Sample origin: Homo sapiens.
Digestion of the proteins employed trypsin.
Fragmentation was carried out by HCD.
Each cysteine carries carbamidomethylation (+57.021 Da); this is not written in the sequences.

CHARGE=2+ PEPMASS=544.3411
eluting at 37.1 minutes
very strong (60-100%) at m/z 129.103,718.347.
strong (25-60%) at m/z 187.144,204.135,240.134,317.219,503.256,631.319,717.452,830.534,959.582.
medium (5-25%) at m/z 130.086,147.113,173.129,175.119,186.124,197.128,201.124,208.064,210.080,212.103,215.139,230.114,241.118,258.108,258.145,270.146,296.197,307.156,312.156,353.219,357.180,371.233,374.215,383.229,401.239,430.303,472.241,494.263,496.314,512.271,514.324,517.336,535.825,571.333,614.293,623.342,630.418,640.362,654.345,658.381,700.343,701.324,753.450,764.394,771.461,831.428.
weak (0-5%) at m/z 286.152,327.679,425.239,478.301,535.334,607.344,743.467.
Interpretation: KEISISIIGK
Reliability: 99%
Protein: N(6)-adenine-specific methyltransferase METTL4 (METTL4, Q8N3J2)
Protein's organism: Homo sapiens
Peak identities: 147.113 -> y1+ | 204.135 -> y2+ | 317.219 -> y3+ | 430.303 -> y4+ | 517.336 -> y5+ | 630.418 -> y6+ | 717.452 -> y7+ | 830.534 -> y8+ | 959.582 -> y9+ | 258.145 -> b2+ | 371.233 -> b3+ | 658.381 -> b6+ | 771.461 -> b7+ | 129.103 -> y1-H2O+ | 130.086 -> y1-NH3+ | 186.124 -> y2-H2O+ | 240.134 -> b2-H2O+ | 241.118 -> b2-NH3+ | 353.219 -> b3-H2O+ | 640.362 -> b6-H2O+ | 753.450 -> b7-H2O+ | 743.467 -> a7+ | 535.334 -> p-H2O++ | 535.825 -> p-NH3++ | 173.129 -> internal-IS-CO | 201.124 -> internal-IS | 401.239 -> internal-ISIS